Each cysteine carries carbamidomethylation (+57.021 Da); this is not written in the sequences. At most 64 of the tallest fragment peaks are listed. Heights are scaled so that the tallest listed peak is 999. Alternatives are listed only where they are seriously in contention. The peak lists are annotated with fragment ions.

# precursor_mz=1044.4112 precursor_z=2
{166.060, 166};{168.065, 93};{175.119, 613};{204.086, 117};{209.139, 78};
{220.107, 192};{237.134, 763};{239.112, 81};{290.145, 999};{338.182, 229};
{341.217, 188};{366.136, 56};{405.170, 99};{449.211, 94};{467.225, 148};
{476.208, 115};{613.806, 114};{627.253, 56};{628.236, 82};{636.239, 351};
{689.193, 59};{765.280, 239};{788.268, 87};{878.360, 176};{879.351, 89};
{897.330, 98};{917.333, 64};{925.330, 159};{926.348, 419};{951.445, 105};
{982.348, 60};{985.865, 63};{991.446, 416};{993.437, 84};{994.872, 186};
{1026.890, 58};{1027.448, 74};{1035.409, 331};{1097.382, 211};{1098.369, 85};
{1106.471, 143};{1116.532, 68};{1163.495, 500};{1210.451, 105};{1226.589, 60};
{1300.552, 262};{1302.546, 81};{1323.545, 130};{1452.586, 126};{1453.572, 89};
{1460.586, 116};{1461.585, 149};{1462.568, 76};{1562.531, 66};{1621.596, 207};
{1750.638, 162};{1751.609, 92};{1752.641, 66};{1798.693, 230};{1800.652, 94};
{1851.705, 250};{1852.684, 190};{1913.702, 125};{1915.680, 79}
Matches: unassigned
Observed mass: 2086.808 Da

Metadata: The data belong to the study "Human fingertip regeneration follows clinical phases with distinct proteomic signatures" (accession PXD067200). Sampled organism(s): Homo sapiens. Human fingertip amputations were treated with a silicone finger cap with a reservoir from which wound fluid was collected at regular intervals during regeneration. Wound fluid proteomes were profiled by gel-based LC-MS/MS to characterize four clinically defined regeneration phases (coagulation, hypergranulation, proliferation, epithelialization). Each wound fluid sample was separated on a gel and cut into several regions that were measured separately. Recorded for this sample: material: wound fluid; clinical group: fingertip amputation wound; treatment: silicone finger cap. The sample was digested using trypsin. Data acquired on Q Exactive HF.